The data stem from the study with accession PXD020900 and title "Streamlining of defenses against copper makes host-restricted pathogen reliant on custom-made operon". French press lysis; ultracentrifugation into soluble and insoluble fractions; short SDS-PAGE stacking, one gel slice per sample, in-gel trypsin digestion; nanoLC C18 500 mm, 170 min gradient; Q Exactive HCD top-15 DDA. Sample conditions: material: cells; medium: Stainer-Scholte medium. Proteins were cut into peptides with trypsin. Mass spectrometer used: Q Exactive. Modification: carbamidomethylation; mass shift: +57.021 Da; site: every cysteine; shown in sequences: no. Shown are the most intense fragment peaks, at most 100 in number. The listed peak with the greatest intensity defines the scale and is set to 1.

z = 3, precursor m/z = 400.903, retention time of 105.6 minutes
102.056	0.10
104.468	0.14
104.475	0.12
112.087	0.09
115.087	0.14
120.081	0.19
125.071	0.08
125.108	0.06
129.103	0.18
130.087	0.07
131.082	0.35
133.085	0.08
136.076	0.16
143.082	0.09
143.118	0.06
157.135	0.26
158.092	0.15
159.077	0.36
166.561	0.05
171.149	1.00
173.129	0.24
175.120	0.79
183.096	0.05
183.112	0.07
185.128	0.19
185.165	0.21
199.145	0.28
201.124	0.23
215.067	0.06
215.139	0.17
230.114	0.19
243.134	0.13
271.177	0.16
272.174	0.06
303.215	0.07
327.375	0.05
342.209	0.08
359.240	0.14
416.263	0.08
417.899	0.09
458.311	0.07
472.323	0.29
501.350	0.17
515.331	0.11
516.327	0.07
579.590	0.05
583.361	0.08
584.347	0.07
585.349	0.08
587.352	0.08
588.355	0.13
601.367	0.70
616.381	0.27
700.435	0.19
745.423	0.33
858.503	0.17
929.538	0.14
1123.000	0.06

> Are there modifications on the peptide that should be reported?
The answer is no.

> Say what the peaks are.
{"175.120": "y1 +R", "303.215": "y2 +K", "501.350": "y4 +VV", "616.381": "y5 +D", "745.423": "y6 +E", "858.503": "y7 +L", "929.538": "y8 +A", "201.124": "b2 +LS", "158.092": "y1-NH3", "183.112": "b2-H2O", "173.129": "a2", "230.114": "internal SAA", "102.056": "imm(E)", "112.087": "imm(R-NH3)"}

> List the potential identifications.
LSAALEDVVKR
ID confidence: 99%
Competing matches: nothing close